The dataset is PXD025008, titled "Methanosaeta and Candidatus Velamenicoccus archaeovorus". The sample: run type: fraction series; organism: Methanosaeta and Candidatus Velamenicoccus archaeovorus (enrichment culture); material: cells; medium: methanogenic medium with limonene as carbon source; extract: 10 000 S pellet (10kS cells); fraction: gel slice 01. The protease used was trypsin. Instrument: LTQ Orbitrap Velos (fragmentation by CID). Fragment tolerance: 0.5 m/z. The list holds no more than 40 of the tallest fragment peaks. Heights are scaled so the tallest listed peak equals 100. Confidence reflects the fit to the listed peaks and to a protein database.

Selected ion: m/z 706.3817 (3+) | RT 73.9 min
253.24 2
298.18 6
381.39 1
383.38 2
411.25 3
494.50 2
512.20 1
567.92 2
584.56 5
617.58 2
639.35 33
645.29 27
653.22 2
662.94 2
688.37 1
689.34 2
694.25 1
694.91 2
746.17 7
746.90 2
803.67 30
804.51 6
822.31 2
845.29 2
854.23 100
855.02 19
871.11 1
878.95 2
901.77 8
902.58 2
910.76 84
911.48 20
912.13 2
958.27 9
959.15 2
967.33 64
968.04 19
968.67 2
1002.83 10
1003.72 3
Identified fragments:
mz,ion
298.18,b3
383.38,a4
411.25,b4
645.29,y17+++
746.17,y13++
803.67,y14++
854.23,y15++
901.77,y16-H2O++ or y16-NH3++
910.76,y16++
958.27,y17-H2O++
967.33,y17++
1002.83,y18++
Leading candidate: LAILTDADAVM(ox)IYHLINSK
Est. probability: 98%
Mods: oxidation on M11 | Theoretical neutral mass: 2116.1238 Da | Error: -0.3 ppm | Explained intensity: 71% | Bonds covered: 6 of 18